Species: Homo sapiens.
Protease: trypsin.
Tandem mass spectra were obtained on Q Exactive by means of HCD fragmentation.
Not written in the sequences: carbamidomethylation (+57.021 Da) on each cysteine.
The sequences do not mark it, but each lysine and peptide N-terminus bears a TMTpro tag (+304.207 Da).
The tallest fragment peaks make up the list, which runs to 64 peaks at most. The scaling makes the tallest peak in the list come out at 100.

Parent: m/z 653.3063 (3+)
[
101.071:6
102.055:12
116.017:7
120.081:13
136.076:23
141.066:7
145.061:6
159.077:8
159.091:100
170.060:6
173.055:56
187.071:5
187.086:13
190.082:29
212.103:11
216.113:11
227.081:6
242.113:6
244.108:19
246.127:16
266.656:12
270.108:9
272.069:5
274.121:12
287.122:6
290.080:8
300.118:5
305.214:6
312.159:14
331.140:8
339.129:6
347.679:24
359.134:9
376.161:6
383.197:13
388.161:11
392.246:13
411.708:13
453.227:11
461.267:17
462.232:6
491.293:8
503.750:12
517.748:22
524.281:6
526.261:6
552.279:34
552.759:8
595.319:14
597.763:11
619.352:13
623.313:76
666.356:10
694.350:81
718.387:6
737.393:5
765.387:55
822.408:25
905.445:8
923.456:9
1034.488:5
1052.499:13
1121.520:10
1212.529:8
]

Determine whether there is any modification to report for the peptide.
No modifications to list.

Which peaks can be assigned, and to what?
102.06	Imm-E
141.07	internal-GT-H2O
145.06	internal-SG
159.08	internal-GT
159.09	Imm-W
173.06	y2-NH3
190.08	y2
216.11	internal-GW-CO
244.11	internal-GW
246.13	internal-CL-CO
272.07	internal-EC-H2O
274.12	internal-CL
290.08	internal-EC
305.21	tag ion
331.14	internal-SGW
359.13	y3-NH3
376.16	y3
388.16	internal-SGWG
392.25	b1
524.28	a2
552.28	b2
595.32	a3
623.31	b3
666.36	a4
694.35	b4
737.39	a5
765.39	b5
822.41	b6
905.45	b7-H2O
923.46	b7
1034.49	b8-H2O
1052.50	b8
1212.53	b9

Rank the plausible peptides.
SCAAAGTECLISGWGN
Match confidence: very strong, 99%

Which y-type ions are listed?
y2 and y3.

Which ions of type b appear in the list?
b1, b2, b3, b4, b5, b6, b7, b8 and b9.

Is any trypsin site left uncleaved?
Zero missed sites.

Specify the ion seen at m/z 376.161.
The peak at m/z 376.161 is y3: the last 3 residues (WGN), charge 1+.